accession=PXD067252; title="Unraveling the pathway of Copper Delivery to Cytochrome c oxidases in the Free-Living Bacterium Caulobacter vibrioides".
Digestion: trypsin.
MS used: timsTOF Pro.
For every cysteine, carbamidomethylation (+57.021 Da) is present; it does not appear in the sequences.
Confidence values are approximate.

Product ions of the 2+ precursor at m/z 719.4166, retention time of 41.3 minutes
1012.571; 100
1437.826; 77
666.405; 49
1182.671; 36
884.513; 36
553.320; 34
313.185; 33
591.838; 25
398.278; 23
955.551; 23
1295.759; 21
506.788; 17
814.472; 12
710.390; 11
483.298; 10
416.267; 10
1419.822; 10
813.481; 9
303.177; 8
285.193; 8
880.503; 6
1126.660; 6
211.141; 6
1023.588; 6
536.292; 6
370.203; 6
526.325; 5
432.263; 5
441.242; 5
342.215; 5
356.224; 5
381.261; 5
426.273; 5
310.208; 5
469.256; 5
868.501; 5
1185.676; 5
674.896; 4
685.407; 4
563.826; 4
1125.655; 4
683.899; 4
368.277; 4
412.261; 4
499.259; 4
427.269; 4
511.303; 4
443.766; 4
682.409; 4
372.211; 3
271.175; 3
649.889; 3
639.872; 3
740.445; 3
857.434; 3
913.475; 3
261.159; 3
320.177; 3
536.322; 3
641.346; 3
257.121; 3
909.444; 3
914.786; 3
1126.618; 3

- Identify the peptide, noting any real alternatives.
  AAIGLGAAFLHLGAR
Chance of being right: 99%

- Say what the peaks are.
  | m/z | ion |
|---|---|
| 303.177 | y3 |
| 416.267 | y4 |
| 553.320 | y5 |
| 666.405 | y6 |
| 813.481 | y7 |
| 884.513 | y8 |
| 955.551 | y9 |
| 1012.571 | y10 |
| 506.788 | y10^2 |
| 1125.655 | y11 |
| 1182.671 | y12 |
| 591.838 | y12^2 |
| 1295.759 | y13 |
| 683.899 | y14^2 |
| 313.185 | b4 |
| 426.273 | b5 |
| 483.298 | b6 |
| 536.292 | y5-NH3 |
| 639.872 | y13-NH3^2 |
| 536.322 | b7-H2O |
| 285.193 | a4 |
| 398.278 | a5 |
| 1437.826 | prec |
| 261.159 | internal-FL |
| 469.256 | internal-AFLH |
| 511.303 | internal-FLHL |

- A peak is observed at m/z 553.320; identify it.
  That peak, m/z 553.320, is y5: the last 5 residues (HLGAR), charge 1+.